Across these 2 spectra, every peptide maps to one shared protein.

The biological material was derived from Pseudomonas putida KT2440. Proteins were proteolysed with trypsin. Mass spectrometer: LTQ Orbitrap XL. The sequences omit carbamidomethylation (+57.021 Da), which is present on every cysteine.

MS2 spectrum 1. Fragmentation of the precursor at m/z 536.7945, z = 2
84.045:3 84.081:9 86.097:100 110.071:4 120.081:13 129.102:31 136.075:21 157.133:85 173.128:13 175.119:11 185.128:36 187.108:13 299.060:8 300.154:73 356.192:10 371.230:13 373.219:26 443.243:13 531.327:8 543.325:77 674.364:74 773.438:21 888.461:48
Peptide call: ALDVMGLPTR
ID confidence: 99%
Explained peaks:
- 86.097: imm L/I
- 157.133: a2
- 543.325: y5
- 674.364: y6
- 300.154: b3
- 888.461: y8
- 185.128: b2
- 373.219: y3
- 773.438: y7
- 175.119: y1
- 356.192: y3-NH3

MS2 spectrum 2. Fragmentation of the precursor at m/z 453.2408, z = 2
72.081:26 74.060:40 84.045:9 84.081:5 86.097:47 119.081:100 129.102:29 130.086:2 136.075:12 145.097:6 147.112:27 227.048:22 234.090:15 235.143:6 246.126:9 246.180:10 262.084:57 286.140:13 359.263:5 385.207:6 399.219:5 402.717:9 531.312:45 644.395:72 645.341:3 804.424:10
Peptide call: TCIGDLVK
ID confidence: 99%
Explained peaks:
- 644.395: y6
- 262.084: b2
- 86.097: imm L/I
- 531.312: y5
- 74.060: a1
- 129.102: y1-H2O
- 147.112: y1
- 72.081: imm V
- 234.090: a2
- 286.140: int(IGD)
- 246.180: y2
- 804.424: y7
- 402.717: y7++
- 385.207: int(GDLV)
- 399.219: int(IGDL)
- 84.081: imm K-NH3
- 359.263: y3
- 130.086: y1-NH3

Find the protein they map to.
Saccharopine dehydrogenase (PP_2928, Q88IS1).

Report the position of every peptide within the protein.
TCIGDLVK (315-322), ALDVMGLPTR (391-400).

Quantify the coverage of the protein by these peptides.
In residues: 18 of 414, or 4%.